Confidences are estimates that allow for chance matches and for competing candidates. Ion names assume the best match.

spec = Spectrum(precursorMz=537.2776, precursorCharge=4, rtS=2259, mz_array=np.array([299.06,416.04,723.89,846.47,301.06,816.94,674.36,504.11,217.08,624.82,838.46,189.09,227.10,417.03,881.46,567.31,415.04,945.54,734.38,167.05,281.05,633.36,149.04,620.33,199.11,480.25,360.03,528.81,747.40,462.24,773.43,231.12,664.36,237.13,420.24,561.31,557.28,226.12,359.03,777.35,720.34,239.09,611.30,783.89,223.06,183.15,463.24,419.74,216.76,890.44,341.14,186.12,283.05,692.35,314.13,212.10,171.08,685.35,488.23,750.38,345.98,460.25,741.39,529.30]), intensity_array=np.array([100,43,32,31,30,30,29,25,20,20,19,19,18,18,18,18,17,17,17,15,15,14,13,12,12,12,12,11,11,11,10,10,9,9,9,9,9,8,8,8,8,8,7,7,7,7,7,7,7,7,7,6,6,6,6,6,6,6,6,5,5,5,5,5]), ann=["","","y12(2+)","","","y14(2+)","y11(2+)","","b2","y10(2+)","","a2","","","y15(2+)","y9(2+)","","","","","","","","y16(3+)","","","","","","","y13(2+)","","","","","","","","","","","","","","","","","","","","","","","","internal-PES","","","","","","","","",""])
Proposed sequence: SEAPESVVVDYNNRKPVSR (0.99)
Chemical formula: C91H148N28O32 | Calculated monoisotopic mass: 2145.0814 Da | Mass error: -0.1 ppm | Cleavages seen: 9 of 18 | Source protein: Zinc finger and BTB domain containing 10 (Zbtb10, E9Q8X5) | Observed mass: 2145.081 Da
Likely co-fragmented peptide: KVVNPLFEK [z=2] - y5 633.36, y6 747.40, y7 846.47, y8 945.54

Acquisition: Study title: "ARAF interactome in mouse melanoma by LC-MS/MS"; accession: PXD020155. The sample derives from Mus musculus. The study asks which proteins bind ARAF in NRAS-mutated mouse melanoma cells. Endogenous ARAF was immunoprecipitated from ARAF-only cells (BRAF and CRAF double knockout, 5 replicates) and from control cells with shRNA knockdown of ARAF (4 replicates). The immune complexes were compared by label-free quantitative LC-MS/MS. Recorded for this sample: strain: NRAS-mutated mouse melanoma cells; material: cultured melanoma cells; medium: HAM F-12 with 10% fetal bovine serum; extract: anti-ARAF immunoprecipitation, on-bead tryptic digest. Digest: trypsin. The peptide ions were fragmented by HCD; the mass spectrometer was Q Exactive HF-X.